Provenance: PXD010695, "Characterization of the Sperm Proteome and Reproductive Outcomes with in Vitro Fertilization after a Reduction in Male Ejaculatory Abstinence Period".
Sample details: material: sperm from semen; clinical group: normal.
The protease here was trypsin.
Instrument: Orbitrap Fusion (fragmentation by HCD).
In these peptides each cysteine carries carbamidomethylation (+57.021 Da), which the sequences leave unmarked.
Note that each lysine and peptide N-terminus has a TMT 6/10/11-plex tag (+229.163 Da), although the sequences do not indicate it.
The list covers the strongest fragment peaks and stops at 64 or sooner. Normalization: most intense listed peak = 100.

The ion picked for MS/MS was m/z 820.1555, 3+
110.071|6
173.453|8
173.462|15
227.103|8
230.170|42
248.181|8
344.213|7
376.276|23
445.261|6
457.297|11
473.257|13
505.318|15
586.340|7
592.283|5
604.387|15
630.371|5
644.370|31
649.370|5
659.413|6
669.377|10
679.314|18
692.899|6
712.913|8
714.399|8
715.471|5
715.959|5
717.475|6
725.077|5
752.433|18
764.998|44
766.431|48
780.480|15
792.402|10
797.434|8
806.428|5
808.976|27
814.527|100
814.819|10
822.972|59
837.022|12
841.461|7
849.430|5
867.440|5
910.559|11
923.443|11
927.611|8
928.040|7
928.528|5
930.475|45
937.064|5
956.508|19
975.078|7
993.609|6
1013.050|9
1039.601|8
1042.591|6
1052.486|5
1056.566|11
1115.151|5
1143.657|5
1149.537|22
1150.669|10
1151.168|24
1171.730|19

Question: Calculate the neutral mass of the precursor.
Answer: 2457.445 Da [(m/z − 1.00728) × 3].

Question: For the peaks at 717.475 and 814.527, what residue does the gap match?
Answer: The gap comes to 97.052. The residue that fits is proline (P), residue mass 97.053.

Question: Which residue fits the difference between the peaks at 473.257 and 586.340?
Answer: Observed 113.083, residue mass 113.084, matched to leucine or isoleucine (L/I).

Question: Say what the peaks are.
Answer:
mz,ion
230.170,cleaved tag
344.213,b(1)
376.276,y(1)
445.261,a(2)
473.257,b(2)
505.318,y(2)
586.340,b(3)
604.387,y(3)
644.370,b(7)++
692.899,b(8)++
714.399,b(4)
715.471,internal KPFI
717.475,y(4)
764.998,y(9)++
766.431,b(9)++
797.434,b(5)-H2O
814.527,y(5)
822.972,b(10)++
927.611,y(6)
928.040,b(12)++
930.475,b(6)
937.064,y(12)++
993.609,y(13)++
1171.730,y(8)

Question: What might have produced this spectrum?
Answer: NELQTDKPFIPLVEK
Reliability: firm

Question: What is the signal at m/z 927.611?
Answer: That peak, m/z 927.611, is y(6): the last 6 residues (IPLVEK), charge 1+.

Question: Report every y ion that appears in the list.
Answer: y1, y2, y3, y4, y5, y6, y8, y9, y12 and y13.